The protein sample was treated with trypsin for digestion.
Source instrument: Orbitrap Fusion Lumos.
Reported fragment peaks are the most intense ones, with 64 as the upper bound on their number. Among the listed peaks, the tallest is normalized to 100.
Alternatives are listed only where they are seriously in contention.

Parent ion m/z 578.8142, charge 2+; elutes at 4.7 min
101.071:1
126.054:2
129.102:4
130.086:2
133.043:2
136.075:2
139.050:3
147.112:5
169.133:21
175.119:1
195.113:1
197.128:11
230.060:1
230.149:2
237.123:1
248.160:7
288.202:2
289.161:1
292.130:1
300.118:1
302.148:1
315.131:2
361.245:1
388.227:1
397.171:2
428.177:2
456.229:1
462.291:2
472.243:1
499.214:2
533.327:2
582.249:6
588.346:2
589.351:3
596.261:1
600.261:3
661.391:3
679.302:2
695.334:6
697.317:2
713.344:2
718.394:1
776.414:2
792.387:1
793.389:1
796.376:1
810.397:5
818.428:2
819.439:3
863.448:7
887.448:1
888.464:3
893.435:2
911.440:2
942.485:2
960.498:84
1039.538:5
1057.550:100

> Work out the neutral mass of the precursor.
Applying (m/z − 1.00728) × 2 yields 1155.614 Da.

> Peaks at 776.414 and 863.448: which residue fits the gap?
Spacing 87.034 -> serine (S), residue mass 87.032.

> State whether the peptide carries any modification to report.
No, there is none to report.

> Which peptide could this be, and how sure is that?
1. VPPSDQATITK (confidence 0.99)

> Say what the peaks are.
101.071: imm Q; 129.102: y1-18; 130.086: y1-17; 147.112: y1; 169.133: a2; 195.113: internal PP; 197.128: b2; 230.149: y2-18; 248.160: y2; 300.118: internal PSD; 315.131: internal DQA; 361.245: y3; 397.171: internal PPSD; 428.177: internal PSDQ; 462.291: y4; 472.243: y9-17^2+; 499.214: internal PSDQA; 533.327: y5; 600.261: internal PSDQAT; 661.391: y6; 695.334: b7; 776.414: y7; 796.376: b8; 863.448: y8; 942.485: y9-18; 960.498: y9; 1039.538: y10-18; 1057.550: y10